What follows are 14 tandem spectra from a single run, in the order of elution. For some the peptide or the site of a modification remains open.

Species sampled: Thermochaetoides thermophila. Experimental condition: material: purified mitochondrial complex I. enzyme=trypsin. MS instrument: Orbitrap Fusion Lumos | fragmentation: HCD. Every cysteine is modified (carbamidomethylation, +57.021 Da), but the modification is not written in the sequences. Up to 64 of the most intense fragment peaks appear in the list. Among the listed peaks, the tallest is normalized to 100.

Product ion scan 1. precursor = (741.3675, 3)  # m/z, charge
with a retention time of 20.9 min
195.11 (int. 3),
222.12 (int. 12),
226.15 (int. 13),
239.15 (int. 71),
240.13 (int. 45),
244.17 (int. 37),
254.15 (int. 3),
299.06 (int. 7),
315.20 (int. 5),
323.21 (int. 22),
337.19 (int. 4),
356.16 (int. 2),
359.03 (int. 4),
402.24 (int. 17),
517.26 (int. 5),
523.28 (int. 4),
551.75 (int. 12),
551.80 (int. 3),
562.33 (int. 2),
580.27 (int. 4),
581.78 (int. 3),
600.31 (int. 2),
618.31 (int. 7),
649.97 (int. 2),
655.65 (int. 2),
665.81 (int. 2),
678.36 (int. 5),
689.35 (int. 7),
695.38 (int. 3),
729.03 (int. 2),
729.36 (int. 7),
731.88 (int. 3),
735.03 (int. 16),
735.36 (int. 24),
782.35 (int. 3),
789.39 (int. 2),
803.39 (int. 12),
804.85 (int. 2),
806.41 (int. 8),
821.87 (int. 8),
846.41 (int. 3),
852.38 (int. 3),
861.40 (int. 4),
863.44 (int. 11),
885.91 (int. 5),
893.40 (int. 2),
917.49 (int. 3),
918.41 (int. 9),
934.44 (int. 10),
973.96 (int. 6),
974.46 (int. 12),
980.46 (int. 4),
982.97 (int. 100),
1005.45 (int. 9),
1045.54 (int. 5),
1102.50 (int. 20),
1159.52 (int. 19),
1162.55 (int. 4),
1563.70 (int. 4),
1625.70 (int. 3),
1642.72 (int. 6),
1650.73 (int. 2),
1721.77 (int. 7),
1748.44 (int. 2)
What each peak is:
y2: 244.17
y3: 315.20
y4: 402.24
y5: 517.26
y6: 618.31
y7: 689.35
y8: 803.39
y9: 918.41
y10: 1005.45
y11: 1102.50
y11++: 551.75
y12: 1159.52
y12++: 580.27
y17: 1642.72
y17++: 821.87
y18++: 885.91
y19++: 934.44
y20++: 982.97
y20+++: 655.65
y2-H2O: 226.15
y17-NH3: 1625.70
y20-H2O++: 973.96
y20-NH3++: 974.46
b2-H2O: 239.15
b2-NH3: 240.13
b3-NH3: 337.19
b5-NH3: 562.33
b9-NH3: 917.49
b10-NH3: 1045.54
b10-NH3++: 523.28
b20-H2O++: 980.46
precursor-H2O+++: 735.03
precursor-NH3+++: 735.36
int PP: 195.11
int KPP: 323.21
int PSGN: 356.16
Best hit: QKPPKPSGNQGPSDNATDSAPK via the M+1 peak, 0.99

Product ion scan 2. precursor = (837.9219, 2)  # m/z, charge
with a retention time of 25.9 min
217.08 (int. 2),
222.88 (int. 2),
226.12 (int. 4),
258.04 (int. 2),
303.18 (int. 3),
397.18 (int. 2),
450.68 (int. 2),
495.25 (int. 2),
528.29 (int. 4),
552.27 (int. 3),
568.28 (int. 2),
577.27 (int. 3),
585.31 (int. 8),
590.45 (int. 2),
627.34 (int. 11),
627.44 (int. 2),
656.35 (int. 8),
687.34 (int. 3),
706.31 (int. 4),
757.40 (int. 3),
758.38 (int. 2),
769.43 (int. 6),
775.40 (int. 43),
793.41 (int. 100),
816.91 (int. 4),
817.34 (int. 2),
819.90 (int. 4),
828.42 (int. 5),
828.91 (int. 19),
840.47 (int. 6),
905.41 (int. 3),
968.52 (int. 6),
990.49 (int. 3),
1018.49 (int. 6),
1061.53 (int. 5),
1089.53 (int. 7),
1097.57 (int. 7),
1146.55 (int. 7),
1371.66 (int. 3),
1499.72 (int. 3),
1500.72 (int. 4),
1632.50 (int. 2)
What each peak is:
y3: 303.18
y5: 528.29
y6: 585.31
y7: 656.35
y8: 769.43
y9: 840.47
y10: 968.52
y11: 1097.57
y12++: 627.34
b5: 577.27
b6: 706.31
b8: 905.41
b9: 1018.49
b10: 1089.53
b11: 1146.55
b13: 1371.66
b15: 1499.72
y6-NH3: 568.28
a9: 990.49
a10: 1061.53
precursor-H2O++: 828.42
precursor-NH3++: 828.91
int AGP: 226.12
b15 iso1: 1500.72
Best hit: FGSEREQALAGPQGAR via the M+1 peak, 0.99

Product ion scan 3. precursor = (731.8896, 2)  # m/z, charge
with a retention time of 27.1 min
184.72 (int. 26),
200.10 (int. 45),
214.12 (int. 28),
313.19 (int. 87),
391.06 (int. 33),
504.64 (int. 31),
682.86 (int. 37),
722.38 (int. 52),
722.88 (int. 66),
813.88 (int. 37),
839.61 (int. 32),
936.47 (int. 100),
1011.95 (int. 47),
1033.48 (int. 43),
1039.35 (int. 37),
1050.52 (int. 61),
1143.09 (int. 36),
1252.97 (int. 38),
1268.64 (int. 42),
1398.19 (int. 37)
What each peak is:
y8: 936.47
y9: 1050.52
b2: 200.10
b3: 313.19
y9-NH3: 1033.48
precursor-H2O++: 722.38
precursor-NH3++: 722.88
int VN: 214.12
Best hit: QALVNPADKYQSK via the M+1 peak, 0.80

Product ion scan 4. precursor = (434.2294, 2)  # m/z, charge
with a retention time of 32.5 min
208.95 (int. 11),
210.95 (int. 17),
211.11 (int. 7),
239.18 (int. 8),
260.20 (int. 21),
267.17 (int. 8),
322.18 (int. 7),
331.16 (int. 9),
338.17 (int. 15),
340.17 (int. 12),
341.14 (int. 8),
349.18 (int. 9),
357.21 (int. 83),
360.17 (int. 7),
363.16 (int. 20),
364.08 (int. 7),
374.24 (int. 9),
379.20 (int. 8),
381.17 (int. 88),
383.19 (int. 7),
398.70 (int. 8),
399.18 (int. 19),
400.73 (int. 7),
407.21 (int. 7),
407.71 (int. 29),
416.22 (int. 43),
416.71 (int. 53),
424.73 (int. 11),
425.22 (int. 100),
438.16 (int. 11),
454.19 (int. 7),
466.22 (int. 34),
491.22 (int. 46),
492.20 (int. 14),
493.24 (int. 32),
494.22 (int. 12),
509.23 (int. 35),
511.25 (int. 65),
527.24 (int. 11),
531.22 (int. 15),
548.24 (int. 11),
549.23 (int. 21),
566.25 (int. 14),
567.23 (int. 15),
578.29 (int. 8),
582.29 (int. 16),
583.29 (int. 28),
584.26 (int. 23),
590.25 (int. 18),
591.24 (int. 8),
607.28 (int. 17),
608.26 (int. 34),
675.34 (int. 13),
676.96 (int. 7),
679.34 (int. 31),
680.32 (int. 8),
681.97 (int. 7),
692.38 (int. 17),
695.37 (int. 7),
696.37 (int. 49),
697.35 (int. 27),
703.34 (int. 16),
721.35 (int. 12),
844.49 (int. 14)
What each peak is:
y2: 260.20
y3: 374.24
y4: 527.24
y5: 584.26
y6: 697.35
y6++: 349.18
b5: 494.22
b6: 608.26
b7: 721.35
y3-NH3: 357.21
y4-H2O: 509.23
y5-H2O: 566.25
y5-NH3: 567.23
y6-H2O: 679.34
y6-NH3: 680.32
y6-H2O++: 340.17
b6-H2O: 590.25
b6-NH3: 591.24
b7-H2O: 703.34
a5: 466.22
precursor-H2O++: 425.22
int LGE(al)N: 438.16
Best hit: GLLGENIK with an aluminium ion in place of three protons (+23.958 Da) (unlocalised), 0.90

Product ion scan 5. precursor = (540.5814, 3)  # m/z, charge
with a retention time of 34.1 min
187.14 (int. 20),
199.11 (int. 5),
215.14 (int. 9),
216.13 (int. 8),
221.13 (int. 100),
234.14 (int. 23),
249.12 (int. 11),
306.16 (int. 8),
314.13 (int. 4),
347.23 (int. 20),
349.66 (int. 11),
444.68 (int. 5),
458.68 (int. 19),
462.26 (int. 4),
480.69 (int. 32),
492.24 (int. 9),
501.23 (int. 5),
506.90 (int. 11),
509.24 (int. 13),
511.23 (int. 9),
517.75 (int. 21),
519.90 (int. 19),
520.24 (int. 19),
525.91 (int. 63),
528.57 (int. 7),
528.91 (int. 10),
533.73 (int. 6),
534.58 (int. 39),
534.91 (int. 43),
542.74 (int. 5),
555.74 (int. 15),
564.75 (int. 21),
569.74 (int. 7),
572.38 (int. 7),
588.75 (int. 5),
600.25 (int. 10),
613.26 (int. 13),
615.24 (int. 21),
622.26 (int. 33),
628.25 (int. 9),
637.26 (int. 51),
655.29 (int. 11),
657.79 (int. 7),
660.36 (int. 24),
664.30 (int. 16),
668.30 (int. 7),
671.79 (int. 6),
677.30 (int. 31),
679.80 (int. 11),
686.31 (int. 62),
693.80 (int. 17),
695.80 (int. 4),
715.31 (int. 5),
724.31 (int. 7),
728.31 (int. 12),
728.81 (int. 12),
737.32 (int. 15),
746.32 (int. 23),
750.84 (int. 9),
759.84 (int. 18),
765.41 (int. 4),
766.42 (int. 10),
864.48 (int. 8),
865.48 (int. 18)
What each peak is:
y2: 234.14
y3: 347.23
y4: 462.26
y6: 660.36
y10++: 564.75
y11++: 622.26
y12++: 686.31
y13++: 759.84
y13+++: 506.90
b2: 249.12
b4: 492.24
b8++: 480.69
b11++: 637.26
b12++: 693.80
b13++: 737.32
y2-H2O: 216.13
y10-H2O++: 555.74
y11-H2O++: 613.26
y12-H2O++: 677.30
y13-H2O++: 750.84
b11-H2O++: 628.25
b13-H2O++: 728.31
a2: 221.13
precursor-H2O+++: 534.58
int PT: 199.11
int PTD: 314.13
precursor-H2O+++ iso1: 534.91
b13-H2O++ iso1: 728.81
Best hit: TFKDLGMEPTDISK with a calcium ion in place of two protons (+37.947 Da) (unlocalised), 0.90

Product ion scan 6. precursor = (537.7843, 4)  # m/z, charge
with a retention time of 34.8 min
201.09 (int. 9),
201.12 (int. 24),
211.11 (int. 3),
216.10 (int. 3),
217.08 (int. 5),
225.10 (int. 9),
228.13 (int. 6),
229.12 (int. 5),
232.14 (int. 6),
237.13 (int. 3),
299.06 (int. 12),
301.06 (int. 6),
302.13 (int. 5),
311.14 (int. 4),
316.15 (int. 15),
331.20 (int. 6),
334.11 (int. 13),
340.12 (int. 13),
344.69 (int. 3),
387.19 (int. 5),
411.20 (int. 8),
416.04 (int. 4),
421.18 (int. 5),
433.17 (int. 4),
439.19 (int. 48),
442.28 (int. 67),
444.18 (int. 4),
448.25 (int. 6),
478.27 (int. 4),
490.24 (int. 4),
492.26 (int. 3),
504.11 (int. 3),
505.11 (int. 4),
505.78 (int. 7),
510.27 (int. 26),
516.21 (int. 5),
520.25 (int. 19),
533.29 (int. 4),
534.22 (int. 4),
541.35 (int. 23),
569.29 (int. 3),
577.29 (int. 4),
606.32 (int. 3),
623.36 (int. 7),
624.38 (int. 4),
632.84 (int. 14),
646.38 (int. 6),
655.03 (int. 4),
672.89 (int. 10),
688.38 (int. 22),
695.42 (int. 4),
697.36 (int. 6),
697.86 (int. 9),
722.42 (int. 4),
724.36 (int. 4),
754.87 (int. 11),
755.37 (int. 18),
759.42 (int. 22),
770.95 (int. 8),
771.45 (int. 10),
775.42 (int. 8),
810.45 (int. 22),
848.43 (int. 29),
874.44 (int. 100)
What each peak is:
y11++: 623.36
y12++: 672.89
y13++: 722.42
y14++: 770.95
b2: 217.08
y14++ iso1: 771.45
Best hit: N(deam)TNNYPVVDELKSKDLAVK, 0.25; alternatively NTNN(deam)YPVVDELKSKDLAVK, 0.20; alternatively NTN(deam)NYPVVDELKSKDLAVK, 0.20

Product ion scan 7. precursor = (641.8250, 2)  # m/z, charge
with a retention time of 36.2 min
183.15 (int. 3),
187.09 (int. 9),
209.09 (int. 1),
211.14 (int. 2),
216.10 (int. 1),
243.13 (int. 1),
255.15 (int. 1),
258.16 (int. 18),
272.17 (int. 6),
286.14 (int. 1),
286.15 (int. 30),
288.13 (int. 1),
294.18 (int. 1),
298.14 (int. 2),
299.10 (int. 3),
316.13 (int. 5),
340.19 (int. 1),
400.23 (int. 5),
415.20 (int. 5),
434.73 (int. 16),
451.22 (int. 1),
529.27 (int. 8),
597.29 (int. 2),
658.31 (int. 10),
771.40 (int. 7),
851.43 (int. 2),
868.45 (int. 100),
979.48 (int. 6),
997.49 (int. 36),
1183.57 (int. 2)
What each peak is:
y2: 272.17
y3: 400.23
y4: 529.27
y5: 658.31
y6: 771.40
y7: 868.45
y7++: 434.73
y8: 997.49
y9: 1183.57
b2: 286.15
b3: 415.20
y2-NH3: 255.15
y7-NH3: 851.43
y8-H2O: 979.48
a2: 258.16
int PL-CO: 183.15
int PL: 211.14
int LE: 243.13
int WE-CO: 288.13
int WE: 316.13
int EPL: 340.19
int PLEEQ: 597.29
Best hit: VWEPLEEQPR, 0.99

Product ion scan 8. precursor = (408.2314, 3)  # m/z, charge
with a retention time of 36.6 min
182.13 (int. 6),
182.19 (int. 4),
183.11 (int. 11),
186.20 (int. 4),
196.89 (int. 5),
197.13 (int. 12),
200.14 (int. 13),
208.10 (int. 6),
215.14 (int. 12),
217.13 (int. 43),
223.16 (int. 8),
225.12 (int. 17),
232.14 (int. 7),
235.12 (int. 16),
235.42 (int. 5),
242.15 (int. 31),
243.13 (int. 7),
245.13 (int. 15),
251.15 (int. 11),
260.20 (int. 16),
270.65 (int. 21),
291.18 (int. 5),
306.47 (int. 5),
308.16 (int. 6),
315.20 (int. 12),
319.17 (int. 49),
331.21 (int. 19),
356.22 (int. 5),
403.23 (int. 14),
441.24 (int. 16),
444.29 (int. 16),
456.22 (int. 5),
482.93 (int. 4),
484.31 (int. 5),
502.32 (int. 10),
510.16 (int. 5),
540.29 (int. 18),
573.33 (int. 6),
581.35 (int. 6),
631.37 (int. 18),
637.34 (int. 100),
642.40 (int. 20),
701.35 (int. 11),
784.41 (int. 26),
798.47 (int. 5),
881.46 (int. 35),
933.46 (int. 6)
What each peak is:
y3: 403.23
y4: 540.29
y4++: 270.65
y5: 637.34
y5++: 319.17
y6: 784.41
y7: 881.46
y7++: 441.24
b2: 242.15
b2-NH3: 225.12
int VP: 197.13
int PF-CO: 217.13
int PH: 235.12
int PF: 245.13
Best hit: LQVPFPHVER via the M+1 peak, 0.99

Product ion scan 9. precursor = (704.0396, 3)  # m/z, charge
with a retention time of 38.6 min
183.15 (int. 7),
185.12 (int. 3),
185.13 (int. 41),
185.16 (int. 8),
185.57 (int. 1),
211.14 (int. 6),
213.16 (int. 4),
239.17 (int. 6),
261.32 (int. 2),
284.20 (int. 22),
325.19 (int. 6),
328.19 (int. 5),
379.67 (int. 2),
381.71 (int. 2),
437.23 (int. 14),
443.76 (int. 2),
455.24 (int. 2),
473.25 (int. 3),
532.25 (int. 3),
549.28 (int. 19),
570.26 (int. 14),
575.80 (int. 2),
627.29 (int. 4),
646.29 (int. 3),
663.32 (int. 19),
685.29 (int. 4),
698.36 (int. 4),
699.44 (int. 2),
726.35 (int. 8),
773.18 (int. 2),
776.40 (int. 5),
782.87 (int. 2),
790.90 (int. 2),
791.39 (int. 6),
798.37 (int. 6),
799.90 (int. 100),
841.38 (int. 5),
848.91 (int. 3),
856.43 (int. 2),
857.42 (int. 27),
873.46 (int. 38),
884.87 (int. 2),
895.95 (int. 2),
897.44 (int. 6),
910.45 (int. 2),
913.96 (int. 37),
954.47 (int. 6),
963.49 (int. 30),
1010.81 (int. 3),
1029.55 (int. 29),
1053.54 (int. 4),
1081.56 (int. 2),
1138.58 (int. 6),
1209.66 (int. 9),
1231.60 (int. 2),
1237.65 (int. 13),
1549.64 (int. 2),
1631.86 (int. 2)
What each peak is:
y4: 549.28
y5: 663.32
y6: 776.40
y7: 873.46
y7++: 437.23
y9: 1029.55
y11: 1231.60
y14++: 799.90
y15++: 857.42
y16++: 913.96
y17++: 963.49
b2: 185.13
b3: 284.20
b10: 1081.56
b11: 1138.58
b12: 1237.65
y4-NH3: 532.25
y5-NH3: 646.29
y7-NH3: 856.43
y14-H2O++: 790.90
y14-NH3++: 791.39
y15-NH3++: 848.91
a12: 1209.66
precursor-NH3+++: 698.36
int PL-CO: 183.15
int LV-CO: 185.16
int PL: 211.14
int LV: 213.16
int PLN: 325.19
int VID: 328.19
int PNRS: 455.24
int PNRSN(deam): 570.26
int PNRSN(deam)G: 627.29
Best hit: ALVIDPNRSN(deam)GVPLNPYNR, 0.95

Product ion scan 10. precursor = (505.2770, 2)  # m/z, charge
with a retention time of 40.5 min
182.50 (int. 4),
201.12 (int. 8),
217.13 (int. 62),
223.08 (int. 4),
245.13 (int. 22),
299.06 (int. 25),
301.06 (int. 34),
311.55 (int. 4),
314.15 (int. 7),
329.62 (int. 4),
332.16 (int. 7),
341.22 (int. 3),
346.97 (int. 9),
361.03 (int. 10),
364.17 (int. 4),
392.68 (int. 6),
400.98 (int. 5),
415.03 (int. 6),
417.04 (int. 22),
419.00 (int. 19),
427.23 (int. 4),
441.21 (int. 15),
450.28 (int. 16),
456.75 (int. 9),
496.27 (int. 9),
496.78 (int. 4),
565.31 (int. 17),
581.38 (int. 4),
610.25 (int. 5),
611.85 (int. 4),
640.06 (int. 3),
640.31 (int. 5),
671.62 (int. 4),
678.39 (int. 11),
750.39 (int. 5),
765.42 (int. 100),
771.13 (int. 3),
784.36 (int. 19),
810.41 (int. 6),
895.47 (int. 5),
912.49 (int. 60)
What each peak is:
y3: 450.28
y4: 565.31
y5: 678.39
y6: 765.42
y7: 912.49
y7++: 456.75
b2: 245.13
b3: 332.16
y7-NH3: 895.47
b3-H2O: 314.15
b4-H2O: 427.23
a2: 217.13
precursor-H2O++: 496.27
int SI: 201.12
Best hit: PFSIDFKR, 0.99

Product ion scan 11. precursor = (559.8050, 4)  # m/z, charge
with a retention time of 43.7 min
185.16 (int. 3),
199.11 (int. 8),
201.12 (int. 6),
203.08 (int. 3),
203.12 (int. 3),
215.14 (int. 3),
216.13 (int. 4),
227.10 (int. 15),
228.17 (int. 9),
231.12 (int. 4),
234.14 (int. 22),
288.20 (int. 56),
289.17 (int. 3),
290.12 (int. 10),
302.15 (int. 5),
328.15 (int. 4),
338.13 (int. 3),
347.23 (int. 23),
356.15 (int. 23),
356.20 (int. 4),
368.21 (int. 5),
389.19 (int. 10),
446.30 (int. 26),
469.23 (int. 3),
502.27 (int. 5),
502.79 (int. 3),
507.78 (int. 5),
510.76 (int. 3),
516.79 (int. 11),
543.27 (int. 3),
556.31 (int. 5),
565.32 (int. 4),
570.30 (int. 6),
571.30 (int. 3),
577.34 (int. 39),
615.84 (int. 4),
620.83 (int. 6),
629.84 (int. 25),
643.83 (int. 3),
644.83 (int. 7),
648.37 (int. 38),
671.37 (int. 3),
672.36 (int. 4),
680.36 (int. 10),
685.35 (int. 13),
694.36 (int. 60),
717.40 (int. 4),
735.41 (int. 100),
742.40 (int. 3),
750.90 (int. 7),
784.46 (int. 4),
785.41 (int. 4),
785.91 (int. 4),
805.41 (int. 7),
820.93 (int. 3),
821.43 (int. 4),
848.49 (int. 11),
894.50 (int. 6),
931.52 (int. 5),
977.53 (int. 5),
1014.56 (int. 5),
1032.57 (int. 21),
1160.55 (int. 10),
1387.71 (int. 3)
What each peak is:
y2: 234.14
y3: 347.23
y4: 446.30
y5: 577.34
y5++: 289.17
y6: 648.37
y7: 735.41
y7++: 368.21
y8: 848.49
y9: 977.53
b2: 228.17
b5: 543.27
b6: 671.37
b7: 784.46
b8: 931.52
b9: 1032.57
b9++: 516.79
b10++: 565.32
b11++: 629.84
b12: 1387.71
b12++: 694.36
b13++: 750.90
y2-H2O: 216.13
y4-NH3++: 215.14
y7-H2O: 717.40
y12-H2O++: 643.83
b4-NH3++: 199.11
b9-H2O: 1014.56
b9-H2O++: 507.78
b10-H2O++: 556.31
b11-H2O++: 620.83
b12-H2O++: 685.35
b14-H2O++: 785.41
b15-H2O++: 820.93
int IS: 201.12
int AM: 203.08
int MV-CO: 203.12
int PE: 227.10
int MV: 231.12
int SAM: 290.12
int AMV: 302.15
int TPE: 328.15
int PEE-H2O: 338.13
int PEE: 356.15
int SAMV: 389.19
int PEEI: 469.23
b14-H2O++ iso1: 785.91
b15-H2O++ iso1: 821.43
Best hit: VKGEEKIFTPEEISAMVLSK via the M+1 peak, 0.99

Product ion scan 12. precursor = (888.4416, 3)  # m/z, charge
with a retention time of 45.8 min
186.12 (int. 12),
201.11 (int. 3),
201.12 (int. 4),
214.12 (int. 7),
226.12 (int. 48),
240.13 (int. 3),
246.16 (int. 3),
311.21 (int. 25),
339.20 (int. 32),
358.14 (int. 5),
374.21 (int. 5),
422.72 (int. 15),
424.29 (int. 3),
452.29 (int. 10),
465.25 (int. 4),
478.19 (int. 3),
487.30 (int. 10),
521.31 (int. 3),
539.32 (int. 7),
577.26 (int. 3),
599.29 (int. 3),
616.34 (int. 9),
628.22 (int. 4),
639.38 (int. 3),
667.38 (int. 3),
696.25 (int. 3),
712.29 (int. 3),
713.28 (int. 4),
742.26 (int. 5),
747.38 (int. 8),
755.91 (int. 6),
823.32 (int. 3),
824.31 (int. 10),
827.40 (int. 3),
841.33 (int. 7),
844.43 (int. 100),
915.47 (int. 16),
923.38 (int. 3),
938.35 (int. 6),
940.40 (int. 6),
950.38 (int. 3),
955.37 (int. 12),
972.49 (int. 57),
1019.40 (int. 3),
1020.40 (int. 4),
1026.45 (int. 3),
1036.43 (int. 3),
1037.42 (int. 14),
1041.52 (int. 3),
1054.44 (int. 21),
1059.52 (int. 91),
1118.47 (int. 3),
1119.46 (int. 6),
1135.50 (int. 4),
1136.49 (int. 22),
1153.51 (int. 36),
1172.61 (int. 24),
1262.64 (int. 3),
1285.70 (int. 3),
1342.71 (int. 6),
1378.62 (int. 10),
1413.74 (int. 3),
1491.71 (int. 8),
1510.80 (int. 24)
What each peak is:
y2: 246.16
y3: 374.21
y4: 487.30
y5: 616.34
y6: 747.38
y7: 844.43
y7++: 422.72
y8: 915.47
y9: 972.49
y10: 1059.52
y11: 1172.61
y12: 1285.70
y13: 1342.71
y14: 1413.74
y15: 1510.80
y15++: 755.91
b2: 214.12
b8: 841.33
b9: 955.37
b10: 1054.44
b11: 1153.51
b14: 1378.62
b15: 1491.71
y7-NH3: 827.40
y10-H2O: 1041.52
b7-H2O: 712.29
b7-NH3: 713.28
b8-H2O: 823.32
b8-NH3: 824.31
b9-NH3: 938.35
b10-H2O: 1036.43
b10-NH3: 1037.42
b11-H2O: 1135.50
b11-NH3: 1136.49
a2: 186.12
a10: 1026.45
int IS: 201.12
int PAG: 226.12
int PAGL: 339.20
int PME: 358.14
int PAGLI: 452.29
int PAGLIS: 539.32
int PMELQ: 599.29
Best hit: NVQDGSEE(-h2o)NVVPAGLISGAPMELQAR, 0.45; alternatively NVQD(-h2o)GSEENVVPAGLISGAPMELQAR, 0.15; alternatively NVQDGSE(-h2o)ENVVPAGLISGAPMELQAR, 0.15; alternatively NVQDGS(-h2o)EENVVPAGLISGAPMELQAR, 0.10

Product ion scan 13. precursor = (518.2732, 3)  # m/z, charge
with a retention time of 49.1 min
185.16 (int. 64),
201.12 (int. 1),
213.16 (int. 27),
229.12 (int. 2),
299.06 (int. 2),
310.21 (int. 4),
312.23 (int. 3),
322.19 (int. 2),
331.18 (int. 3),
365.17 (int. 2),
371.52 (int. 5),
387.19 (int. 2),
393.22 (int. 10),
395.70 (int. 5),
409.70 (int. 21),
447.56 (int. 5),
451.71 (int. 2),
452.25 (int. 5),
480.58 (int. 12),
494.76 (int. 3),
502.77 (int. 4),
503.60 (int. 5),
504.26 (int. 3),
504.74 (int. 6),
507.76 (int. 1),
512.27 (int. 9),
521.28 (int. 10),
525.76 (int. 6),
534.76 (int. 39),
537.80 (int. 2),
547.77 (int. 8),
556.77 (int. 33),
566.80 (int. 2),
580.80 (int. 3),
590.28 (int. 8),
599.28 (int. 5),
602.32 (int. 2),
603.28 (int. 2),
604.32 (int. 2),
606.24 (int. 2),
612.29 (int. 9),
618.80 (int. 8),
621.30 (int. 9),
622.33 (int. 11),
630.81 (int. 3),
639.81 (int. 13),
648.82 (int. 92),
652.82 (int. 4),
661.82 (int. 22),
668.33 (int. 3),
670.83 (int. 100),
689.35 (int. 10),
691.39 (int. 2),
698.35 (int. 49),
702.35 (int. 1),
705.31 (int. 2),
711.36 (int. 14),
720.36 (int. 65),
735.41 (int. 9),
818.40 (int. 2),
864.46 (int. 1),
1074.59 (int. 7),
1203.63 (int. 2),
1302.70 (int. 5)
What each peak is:
y2: 322.19
y3: 393.22
y4: 521.28
y5: 622.33
y6: 735.41
y7: 864.46
y9: 1074.59
y9++: 537.80
y10++: 621.30
y11++: 670.83
y11+++: 447.56
y12++: 720.36
y12+++: 480.58
b2: 213.16
b3: 312.23
b7: 818.40
y4-NH3: 504.26
y5-H2O: 604.32
y10-H2O++: 612.29
y11-H2O++: 661.82
y12-H2O++: 711.36
a2: 185.16
precursor-H2O+++: 512.27
Best hit: IVVEPLELTQAFR, carrying a calcium ion in place of two protons (+37.947 Da) at an undetermined site, 0.90

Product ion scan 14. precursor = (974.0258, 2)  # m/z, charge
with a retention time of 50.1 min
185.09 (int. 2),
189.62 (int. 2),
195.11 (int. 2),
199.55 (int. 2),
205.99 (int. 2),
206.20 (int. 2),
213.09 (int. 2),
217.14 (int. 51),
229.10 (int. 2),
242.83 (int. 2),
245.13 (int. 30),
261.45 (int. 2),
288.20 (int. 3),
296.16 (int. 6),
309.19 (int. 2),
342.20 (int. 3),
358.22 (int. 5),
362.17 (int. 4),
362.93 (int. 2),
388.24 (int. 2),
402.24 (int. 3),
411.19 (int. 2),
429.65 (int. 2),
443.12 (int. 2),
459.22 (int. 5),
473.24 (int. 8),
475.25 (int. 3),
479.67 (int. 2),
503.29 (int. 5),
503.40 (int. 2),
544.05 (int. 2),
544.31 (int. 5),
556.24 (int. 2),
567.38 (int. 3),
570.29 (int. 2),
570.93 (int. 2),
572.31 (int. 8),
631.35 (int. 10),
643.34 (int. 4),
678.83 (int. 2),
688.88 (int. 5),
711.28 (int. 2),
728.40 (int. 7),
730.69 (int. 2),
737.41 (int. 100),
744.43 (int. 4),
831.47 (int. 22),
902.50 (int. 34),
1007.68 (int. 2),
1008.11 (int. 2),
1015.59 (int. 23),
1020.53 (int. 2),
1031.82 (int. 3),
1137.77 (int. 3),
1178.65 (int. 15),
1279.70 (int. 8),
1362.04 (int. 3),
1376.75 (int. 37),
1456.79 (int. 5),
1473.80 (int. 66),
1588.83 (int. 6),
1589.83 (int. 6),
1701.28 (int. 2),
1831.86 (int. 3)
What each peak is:
y2: 288.20
y3: 402.24
y4: 503.29
y5: 631.35
y6: 744.43
y7: 831.47
y8: 902.50
y9: 1015.59
y10: 1178.65
y11: 1279.70
y12: 1376.75
y12++: 688.88
y13: 1473.80
y13++: 737.41
y14: 1588.83
b2: 245.13
b3: 358.22
b4: 473.24
b5: 570.29
y13-H2O++: 728.40
a2: 217.14
int DP-CO: 185.09
int PP: 195.11
int DP: 213.09
int PPT: 296.16
int LLD: 342.20
int PTY: 362.17
int DPPT: 411.19
int PPTY: 459.22
int PTYL: 475.25
int PPTYL: 572.31
int PPTYLA: 643.34
y14 iso1: 1589.83
Best hit: MLLDPPTYLASLQTNIR via the M+1 peak, 0.99